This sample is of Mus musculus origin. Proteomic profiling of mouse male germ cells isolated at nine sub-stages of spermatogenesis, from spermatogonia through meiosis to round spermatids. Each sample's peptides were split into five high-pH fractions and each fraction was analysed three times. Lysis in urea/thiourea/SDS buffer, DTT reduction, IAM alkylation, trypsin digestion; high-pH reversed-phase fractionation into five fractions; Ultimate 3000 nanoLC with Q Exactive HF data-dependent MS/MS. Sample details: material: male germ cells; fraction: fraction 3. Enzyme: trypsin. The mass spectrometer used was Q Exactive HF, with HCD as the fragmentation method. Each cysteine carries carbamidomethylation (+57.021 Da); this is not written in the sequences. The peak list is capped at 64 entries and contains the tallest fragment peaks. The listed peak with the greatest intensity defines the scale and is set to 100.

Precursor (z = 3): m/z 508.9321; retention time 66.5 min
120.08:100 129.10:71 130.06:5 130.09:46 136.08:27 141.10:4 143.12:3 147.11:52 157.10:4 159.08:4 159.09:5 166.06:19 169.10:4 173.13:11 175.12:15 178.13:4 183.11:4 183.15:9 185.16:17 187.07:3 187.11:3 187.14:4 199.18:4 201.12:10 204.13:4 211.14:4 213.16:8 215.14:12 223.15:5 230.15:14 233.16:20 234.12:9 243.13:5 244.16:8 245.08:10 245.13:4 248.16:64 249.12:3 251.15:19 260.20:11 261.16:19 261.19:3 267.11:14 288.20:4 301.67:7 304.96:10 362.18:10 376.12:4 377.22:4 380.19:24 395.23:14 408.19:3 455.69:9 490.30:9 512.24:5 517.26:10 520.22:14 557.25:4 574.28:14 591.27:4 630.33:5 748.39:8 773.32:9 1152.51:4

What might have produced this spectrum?
IHELHFMDELIK (99%)

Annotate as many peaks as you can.
y1 = 147.11, y2 = 260.20, y3 2+ = 187.14, y6 = 748.39, b2 = 251.15, b3 = 380.19, b5 = 630.33, b8 2+ = 512.24, b9 = 1152.51, y1-H2O = 129.10, y1-NH3 = 130.09, b3-H2O = 362.18, a2 = 223.15, MDE internal = 376.12, imm(F) = 120.08

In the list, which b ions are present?
b2, b3, b5, b8 and b9.

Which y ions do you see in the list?
y1, y2, y3 and y6.

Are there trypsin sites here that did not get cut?
Count: 0.